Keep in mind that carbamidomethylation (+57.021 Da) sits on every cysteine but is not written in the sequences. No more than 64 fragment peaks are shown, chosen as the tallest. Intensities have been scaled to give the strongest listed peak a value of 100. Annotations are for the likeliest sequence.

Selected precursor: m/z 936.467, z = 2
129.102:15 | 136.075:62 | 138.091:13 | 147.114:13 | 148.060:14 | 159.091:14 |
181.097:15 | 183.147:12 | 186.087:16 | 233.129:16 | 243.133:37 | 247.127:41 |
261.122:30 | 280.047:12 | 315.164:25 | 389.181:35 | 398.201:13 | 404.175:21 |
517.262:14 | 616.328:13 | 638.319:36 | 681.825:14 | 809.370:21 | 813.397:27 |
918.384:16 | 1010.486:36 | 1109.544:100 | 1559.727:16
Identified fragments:
* 1109.54 = b9+
* 136.08 = immonium Y
* 247.13 = y2+
* 243.13 = b2+
* 1010.49 = b8+
* 813.40 = b14++
* 315.16 = internal SNI
* 404.18 = internal TTSN
* 148.06 = y1+
Proposed peptide: IEVDKDFYVTTSNIVE (0.90)
Molecular formula: C84H130N18O30; Calculated mass: 1870.9200 Da; Intensity explained: 52%; Bonds covered: 5 of 15; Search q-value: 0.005; Order not fixed by the main ion series: I1-E2, V3-Y8, T10-I14

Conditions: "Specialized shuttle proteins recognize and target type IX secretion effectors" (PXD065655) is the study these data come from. The biological source of the sample is Flavobacterium johnsoniae. The sample: strain: CJ1827 (streptomycin-resistant derivative of ATCC 17061); material: cell lysate; medium: Casitone Yeast Extract (CYE); extract: anti-GFP co-immunoprecipitation after DSSO cross-linking. Digestion enzyme: trypsin. Instrument of acquisition: Q Exactive Plus. These are deconvoluted peaks, so an ion of higher charge, the precursor included, can appear at its 1+ m/z.